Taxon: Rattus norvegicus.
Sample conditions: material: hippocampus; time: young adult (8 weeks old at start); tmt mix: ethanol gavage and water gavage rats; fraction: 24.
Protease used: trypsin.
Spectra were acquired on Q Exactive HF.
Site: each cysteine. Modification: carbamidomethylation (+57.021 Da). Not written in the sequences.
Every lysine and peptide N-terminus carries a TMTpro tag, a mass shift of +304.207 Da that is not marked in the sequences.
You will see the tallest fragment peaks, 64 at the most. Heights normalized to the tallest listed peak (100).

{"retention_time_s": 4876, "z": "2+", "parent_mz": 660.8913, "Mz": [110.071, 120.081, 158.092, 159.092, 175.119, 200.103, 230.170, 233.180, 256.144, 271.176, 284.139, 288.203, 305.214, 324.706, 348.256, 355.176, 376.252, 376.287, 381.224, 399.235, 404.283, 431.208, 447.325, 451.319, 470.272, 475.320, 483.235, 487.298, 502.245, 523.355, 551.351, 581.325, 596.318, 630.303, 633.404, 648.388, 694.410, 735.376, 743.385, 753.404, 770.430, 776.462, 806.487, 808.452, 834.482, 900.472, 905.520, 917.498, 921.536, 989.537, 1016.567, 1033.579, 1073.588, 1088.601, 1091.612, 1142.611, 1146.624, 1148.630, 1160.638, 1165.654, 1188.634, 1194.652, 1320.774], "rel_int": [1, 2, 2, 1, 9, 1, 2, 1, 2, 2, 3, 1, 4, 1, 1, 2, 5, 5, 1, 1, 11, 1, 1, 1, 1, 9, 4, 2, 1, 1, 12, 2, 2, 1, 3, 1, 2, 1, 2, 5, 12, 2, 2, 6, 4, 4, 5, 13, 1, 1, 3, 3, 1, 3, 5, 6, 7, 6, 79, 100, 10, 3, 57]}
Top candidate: VFPWAQIR - 99%
Modifications: only the fixed ones
Elemental formula: C58[13C]7H98N14[15N]2O13
Precursor error: +0.4 ppm
Explained intensity: 38%
Bond coverage: 6 of 7
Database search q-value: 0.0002
Observed mass: 1319.768 Da
Order not shown by the fragments: P3-W4
Fragment ions: 1320.774 [precursor], 917.498 [y7], 551.351 [b2], 770.430 [y6], 404.283 [b1], 175.119 [y1], 753.404 [y6-NH3], 376.287 [a1], 905.520 [b5], 305.214 [whole tag], 483.235 [internal PWAQ], 900.472 [y7-NH3], 834.482 [b4], 1033.579 [b6], 355.176 [internal PWA], 271.176 [y2-NH3], 158.092 [y1-NH3], 596.318 [internal PWAQI], 487.298 [y4], 120.081 [immonium F], 806.487 [a4], 159.092 [immonium W], 288.203 [y2], 470.272 [y4-NH3], 431.208 [internal FPW], 523.355 [a2], 399.235 [y3-NH3], 502.245 [internal FPWA]